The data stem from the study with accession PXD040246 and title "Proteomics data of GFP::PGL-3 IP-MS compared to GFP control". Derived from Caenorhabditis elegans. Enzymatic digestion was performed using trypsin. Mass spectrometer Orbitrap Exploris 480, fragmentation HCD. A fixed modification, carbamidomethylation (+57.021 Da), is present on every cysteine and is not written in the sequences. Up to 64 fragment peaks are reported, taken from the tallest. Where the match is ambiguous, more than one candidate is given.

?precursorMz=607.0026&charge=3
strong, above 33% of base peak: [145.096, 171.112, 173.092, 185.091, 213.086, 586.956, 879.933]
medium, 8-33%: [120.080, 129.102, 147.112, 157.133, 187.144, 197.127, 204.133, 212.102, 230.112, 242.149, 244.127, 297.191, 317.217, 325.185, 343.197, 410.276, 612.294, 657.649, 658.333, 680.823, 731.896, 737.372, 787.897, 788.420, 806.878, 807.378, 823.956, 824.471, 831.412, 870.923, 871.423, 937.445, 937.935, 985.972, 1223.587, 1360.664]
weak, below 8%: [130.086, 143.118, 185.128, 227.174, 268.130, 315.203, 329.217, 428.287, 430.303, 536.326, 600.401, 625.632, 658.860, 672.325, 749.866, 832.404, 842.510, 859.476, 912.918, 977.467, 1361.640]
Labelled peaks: 147.112 y1 +K | 204.133 y2 +G | 317.217 y3 +I | 430.303 y4 +L | 600.401 y6 +GL | 842.510 y8 +NQ | 536.326 y10²⁺ +TK | 731.896 y13²⁺ +FED | 823.956 y15²⁺ +AI | 859.476 y16²⁺ +A | 173.092 b2 +TA | 244.127 b3 +A | 129.102 y1-H2O | 130.086 y1-NH3 | 145.096 a2 | 120.080 immonium F
Candidates:
1) TAAIFEDTKNQGLLIGK (very high, 99%)
Matched intensity: 29%; Bond coverage: 11 of 16; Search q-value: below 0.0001; Source protein: Alanine--glyoxylate aminotransferase 2, mitochondrial (CELE_T09B4.8, O02158); Position in protein: 392-408; Species: Caenorhabditis elegans; Neutral mass: 1817.986 Da; Residues the ladder does not order: F5-D7, T8-K9, N10-Q11, G12-L13